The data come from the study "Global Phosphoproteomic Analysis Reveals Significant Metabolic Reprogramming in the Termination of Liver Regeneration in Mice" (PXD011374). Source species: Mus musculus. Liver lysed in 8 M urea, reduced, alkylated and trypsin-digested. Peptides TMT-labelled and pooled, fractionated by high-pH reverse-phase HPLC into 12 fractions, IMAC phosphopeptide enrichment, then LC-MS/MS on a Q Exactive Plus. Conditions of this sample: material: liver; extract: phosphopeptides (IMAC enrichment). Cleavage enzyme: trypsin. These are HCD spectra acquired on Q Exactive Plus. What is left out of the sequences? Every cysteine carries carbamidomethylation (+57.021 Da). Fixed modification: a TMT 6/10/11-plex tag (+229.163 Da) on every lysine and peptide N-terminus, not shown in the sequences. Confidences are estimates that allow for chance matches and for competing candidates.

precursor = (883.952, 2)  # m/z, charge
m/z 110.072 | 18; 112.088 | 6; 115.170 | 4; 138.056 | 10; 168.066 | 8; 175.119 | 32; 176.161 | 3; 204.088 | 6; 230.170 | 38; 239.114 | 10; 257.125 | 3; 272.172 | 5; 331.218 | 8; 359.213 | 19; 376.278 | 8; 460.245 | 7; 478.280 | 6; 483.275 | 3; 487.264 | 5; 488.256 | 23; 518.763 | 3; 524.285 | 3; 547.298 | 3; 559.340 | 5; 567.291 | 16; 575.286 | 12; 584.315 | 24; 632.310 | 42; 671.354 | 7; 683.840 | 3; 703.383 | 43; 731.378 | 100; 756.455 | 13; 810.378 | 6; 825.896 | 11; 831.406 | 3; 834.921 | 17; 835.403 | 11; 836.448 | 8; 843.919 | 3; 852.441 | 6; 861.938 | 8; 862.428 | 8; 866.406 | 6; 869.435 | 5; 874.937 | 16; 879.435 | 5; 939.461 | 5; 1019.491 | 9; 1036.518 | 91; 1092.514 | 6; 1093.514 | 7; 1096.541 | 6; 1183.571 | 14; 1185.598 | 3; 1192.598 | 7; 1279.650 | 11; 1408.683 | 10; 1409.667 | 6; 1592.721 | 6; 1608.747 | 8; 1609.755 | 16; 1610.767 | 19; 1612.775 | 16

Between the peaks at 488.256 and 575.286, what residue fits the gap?
Taking the difference yields 87.030, in agreement with serine (S), residue mass 87.032.

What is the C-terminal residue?
Arginine (R)

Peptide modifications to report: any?
No, none to report.

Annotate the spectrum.
| m/z | ion |
|---|---|
| 112.088 | imm(R-NH3) |
| 175.119 | y(1) |
| 230.170 | intact tag |
| 331.218 | a(1) |
| 359.213 | b(1) |
| 487.264 | y(4) |
| 488.256 | b(2) |
| 518.763 | y(10)++ |
| 547.298 | a(3) |
| 567.291 | y(5)-NH3 |
| 575.286 | b(3) |
| 584.315 | y(5) |
| 632.310 | b(4) |
| 671.354 | y(6) |
| 703.383 | a(5) |
| 731.378 | b(5) |
| 874.937 | precursor-H2O++ |
| 939.461 | y(9) |
| 1019.491 | y(10)-NH3 |
| 1036.518 | y(10) |
| 1096.541 | b(9) |
| 1183.571 | b(10) |
| 1192.598 | y(12) |
| 1279.650 | y(13) |
| 1408.683 | y(14) |

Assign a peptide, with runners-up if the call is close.
EESGVPGPNSPPTNR (99%)

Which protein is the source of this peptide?
Equilibrative nucleoside transporter 1 (Slc29a1, Q9JIM1), residues 264 to 278.

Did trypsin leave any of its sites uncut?
The peptide contains none.